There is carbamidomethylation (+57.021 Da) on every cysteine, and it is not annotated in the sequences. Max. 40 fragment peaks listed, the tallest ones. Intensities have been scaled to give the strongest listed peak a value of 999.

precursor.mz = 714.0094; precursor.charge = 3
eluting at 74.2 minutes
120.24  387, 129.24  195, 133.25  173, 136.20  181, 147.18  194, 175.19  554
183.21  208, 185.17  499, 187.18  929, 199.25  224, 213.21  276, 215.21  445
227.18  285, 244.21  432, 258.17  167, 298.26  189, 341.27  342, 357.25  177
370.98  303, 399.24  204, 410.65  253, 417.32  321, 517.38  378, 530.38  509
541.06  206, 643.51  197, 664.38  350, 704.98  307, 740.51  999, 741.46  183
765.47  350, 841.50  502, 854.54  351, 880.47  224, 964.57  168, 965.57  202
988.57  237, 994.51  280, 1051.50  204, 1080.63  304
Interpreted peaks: 175.19 -> y1, 517.38 -> y4, 664.38 -> y5, 765.47 -> y6, 880.47 -> y7, 994.51 -> y8, 1051.50 -> y9, 964.57 -> y16^2, 643.51 -> y16^3, 213.21 -> b2, 298.26 -> b5^2, 841.50 -> b7, 988.57 -> b8, 185.17 -> a2, 120.24 -> F immonium
Possible identities:
1. VLERPMDFTGNDTFNLDR	near certain, 99%
Mods: none | Chemical formula: C92H142N26O31S | Calculated mass: 2139.0055 Da | Explained intensity: 37% | Cleavages seen: 11 of 17

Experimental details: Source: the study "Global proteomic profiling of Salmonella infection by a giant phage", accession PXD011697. The biological source of the sample is Salmonella phage SPN3US. Recorded for this sample: material: cells; medium: M9CA medium with glucose. Digestion was done with trypsin. Mass spectrometer: Orbitrap Fusion Lumos. Fragments were measured at unit resolution, so match them within 0.5 m/z.